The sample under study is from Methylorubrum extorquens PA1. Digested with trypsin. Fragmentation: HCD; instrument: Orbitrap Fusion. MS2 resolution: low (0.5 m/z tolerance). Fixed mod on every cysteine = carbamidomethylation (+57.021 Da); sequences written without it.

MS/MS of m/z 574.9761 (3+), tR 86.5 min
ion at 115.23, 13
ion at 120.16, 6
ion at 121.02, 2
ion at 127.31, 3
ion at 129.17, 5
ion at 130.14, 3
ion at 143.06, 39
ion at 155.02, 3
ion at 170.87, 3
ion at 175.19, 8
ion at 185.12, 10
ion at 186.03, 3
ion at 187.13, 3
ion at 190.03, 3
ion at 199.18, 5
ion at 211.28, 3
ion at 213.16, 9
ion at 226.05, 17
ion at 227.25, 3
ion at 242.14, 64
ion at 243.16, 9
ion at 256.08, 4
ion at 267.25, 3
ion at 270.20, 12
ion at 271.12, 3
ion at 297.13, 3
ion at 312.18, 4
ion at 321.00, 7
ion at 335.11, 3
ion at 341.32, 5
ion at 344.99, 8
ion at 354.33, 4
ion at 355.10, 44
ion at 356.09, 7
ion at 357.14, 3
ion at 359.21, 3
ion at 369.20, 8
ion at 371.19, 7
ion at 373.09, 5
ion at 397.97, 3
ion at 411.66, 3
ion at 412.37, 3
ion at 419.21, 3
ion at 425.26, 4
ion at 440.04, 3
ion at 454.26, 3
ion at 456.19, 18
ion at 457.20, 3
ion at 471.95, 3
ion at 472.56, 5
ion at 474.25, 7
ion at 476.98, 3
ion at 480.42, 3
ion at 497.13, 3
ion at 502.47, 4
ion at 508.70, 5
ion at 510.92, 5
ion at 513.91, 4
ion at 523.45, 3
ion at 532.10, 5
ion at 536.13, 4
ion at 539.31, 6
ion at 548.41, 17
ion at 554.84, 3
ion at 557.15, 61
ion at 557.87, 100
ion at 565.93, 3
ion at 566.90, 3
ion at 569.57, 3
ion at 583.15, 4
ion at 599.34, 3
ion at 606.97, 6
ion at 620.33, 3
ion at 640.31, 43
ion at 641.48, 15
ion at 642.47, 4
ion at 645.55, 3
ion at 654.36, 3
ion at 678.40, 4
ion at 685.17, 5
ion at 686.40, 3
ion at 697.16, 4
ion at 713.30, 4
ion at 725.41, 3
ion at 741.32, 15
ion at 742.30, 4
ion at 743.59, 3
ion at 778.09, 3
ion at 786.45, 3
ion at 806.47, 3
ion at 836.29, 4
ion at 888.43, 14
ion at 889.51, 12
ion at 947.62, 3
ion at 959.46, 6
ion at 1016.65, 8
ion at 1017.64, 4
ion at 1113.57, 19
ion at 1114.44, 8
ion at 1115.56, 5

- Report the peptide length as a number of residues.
  16 residues long.

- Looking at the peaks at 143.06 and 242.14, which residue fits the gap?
  That is a gap of 99.08, so it matches valine (V) (residue mass 99.07).

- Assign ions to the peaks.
  a1 at 115.23; imm(F) at 120.16; b1 at 143.06; y1 at 175.19; b2 at 242.14; y2 at 312.18; b3 at 355.10; b3 iso1 at 356.09; y9^2+ at 508.70; y10-H2O^2+ at 548.41; y10^2+ at 557.15; y5 at 640.31; y5 iso1 at 641.48; y6 at 741.32; y6 iso1 at 742.30; y7 at 888.43; y8 at 959.46; y9 at 1016.65; y9 iso1 at 1017.64; y10 at 1113.57; y10 iso1 at 1114.44

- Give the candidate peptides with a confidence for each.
  [+43.0058]-VVLVGVPGAFTPACHR
Posterior probability: 90%

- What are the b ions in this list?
  b1, b2 and b3.